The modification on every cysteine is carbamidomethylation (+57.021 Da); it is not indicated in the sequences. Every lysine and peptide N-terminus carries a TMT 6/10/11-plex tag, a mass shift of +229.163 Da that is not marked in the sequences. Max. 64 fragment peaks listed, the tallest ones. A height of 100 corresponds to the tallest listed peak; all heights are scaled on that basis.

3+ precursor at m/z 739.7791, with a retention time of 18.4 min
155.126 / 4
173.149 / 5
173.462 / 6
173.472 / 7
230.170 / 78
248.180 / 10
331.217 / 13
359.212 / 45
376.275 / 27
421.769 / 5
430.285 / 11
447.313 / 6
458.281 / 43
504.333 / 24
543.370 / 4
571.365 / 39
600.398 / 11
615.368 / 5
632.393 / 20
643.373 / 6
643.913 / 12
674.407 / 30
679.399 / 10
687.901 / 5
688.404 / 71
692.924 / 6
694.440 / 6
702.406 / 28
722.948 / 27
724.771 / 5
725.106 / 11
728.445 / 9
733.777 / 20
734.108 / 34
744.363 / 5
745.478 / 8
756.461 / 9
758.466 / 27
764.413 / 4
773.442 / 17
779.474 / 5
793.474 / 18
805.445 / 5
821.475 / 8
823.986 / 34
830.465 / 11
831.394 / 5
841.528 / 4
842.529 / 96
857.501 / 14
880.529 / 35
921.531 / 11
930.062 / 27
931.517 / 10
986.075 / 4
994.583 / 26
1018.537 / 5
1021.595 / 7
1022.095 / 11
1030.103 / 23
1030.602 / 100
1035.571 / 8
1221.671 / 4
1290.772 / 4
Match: EVIMAGTSKPLQQK
Probability: 99%
Alternatives: nothing close
Modified residues: only the fixed ones; Molecular formula: C90[13C]12H176N21[15N]3O27S; Precursor error: -0.7 ppm; Organism: Chaetomium thermophilum; Measured neutral mass: 2216.315 Da; Order taken from the database: none
Fragment annotation: y1 at 376.275 | y2 at 504.333 | y3 at 632.393 | y4 at 745.478 | y5 at 842.529 | y5++ at 421.769 | y6++ at 600.398 | y7++ at 643.913 | y8++ at 694.440 | y9++ at 722.948 | y10++ at 758.466 | y11++ at 823.986 | y12++ at 880.529 | y13++ at 930.062 | b1 at 359.212 | b2 at 458.281 | b3 at 571.365 | b4 at 702.406 | b5 at 773.442 | b6 at 830.465 | b7 at 931.517 | b8 at 1018.537 | b9++ at 688.404 | b11++ at 793.474 | b12++ at 857.501 | b13++ at 921.531 | y3-NH3 at 615.368 | y4-NH3 at 728.445 | b9-H2O++ at 679.399 | a1 at 331.217 | a2 at 430.285 | a3 at 543.370 | a4 at 674.407 | parent-H2O+++ at 733.777 | parent-NH3+++ at 734.108 | cleaved tag at 230.170

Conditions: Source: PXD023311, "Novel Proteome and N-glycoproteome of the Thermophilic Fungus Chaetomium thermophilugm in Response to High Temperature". The sample was obtained from Thermochaetoides thermophila. Sample details: strain: CGMCC 3.17990; material: mycelium; medium: CCM medium; time: 3 days growth; temperature: 30, 50 and 55 °C mixed in one TMT set; fraction: 1. Protein digestion was performed with trypsin. The spectra come from Q Exactive Plus, and fragmentation was by HCD.